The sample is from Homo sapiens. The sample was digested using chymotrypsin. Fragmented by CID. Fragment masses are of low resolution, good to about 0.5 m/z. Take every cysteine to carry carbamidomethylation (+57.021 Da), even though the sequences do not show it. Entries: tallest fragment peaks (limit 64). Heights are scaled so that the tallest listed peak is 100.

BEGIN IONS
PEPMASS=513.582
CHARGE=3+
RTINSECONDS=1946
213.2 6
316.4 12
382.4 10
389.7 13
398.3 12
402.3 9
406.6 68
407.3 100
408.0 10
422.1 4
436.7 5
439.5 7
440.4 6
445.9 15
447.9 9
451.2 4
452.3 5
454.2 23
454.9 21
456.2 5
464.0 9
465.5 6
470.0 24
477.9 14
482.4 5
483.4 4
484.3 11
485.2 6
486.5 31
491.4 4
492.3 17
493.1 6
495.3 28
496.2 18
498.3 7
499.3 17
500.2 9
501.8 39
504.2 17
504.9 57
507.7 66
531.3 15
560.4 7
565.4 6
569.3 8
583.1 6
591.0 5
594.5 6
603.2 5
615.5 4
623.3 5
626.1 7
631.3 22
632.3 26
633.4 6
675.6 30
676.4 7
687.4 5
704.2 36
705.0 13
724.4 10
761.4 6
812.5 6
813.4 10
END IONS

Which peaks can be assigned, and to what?
mz,ion
402.3,y3+ +NRL
531.3,y4+ +E
632.3,y5+ +T
454.9,y7++ +M[Oxidation]E
484.3,b4+
631.3,b5+ +M[Oxidation]
316.4,b5++
389.7,b6++ +M[Oxidation]
454.2,b7++ +E
504.9,b8++ +T
704.2,b11++ +ENR
470.0,b11+++
507.7,parent-H2O+++
633.4,y5+ 13C

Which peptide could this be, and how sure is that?
#1 RLDVM[Oxidation]M[Oxidation]ETENRL - very high, 99%

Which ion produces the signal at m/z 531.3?
The annotation at m/z 531.3 is y4+, which stands for the last 4 residues (ENRL), charge 1+.

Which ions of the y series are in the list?
y3, y4, y5 and y7.

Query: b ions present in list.
b4, b5, b6, b7, b8 and b11.

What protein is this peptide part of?
Lysosomal alpha-glucosidase (GAA, P10253), residues 168 to 179.